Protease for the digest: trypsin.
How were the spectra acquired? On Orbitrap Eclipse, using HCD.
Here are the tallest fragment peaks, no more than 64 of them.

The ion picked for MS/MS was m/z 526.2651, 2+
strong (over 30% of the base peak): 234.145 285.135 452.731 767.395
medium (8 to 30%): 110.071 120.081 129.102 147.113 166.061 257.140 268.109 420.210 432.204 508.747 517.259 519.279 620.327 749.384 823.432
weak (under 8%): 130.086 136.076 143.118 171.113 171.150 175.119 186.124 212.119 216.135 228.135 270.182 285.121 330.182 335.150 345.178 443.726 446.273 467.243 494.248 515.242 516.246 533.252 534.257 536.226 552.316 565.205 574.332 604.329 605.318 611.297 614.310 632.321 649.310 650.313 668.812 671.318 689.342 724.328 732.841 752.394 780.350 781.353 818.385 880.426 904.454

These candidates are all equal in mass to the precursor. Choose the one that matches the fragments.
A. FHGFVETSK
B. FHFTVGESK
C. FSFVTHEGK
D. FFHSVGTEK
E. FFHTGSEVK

Final answer: B, FHFTVGESK. The number of matched b and y ions is 7 for A, 15 for B, 3 for C, 5 for D and 7 for E.

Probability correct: 99%
Fragment matches:
| m/z | ion |
|---|---|
| 767.40 | y7 |
| 285.14 | b2 |
| 452.73 | y8(2+) |
| 234.15 | y2 |
| 257.14 | a2 |
| 620.33 | y6 |
| 432.20 | b3 |
| 420.21 | y4 |
| 129.10 | y1-H2O |
| 120.08 | immonium F |
| 519.28 | y5 |
| 110.07 | immonium H |
| 147.11 | y1 |
| 517.26 | prec-H2O(2+) |
| 749.38 | y7-H2O |
| 443.73 | y8-H2O(2+) |
| 818.39 | b7 |
| 130.09 | y1-NH3 |
| 216.14 | y2-H2O |
| 614.31 | b5-H2O |
| 604.33 | a5 |
| 904.45 | y8 |
| 533.25 | b4 |
| 632.32 | b5 |
| 689.34 | b6 |
| 515.24 | b4-H2O |
| 345.18 | b6(2+) |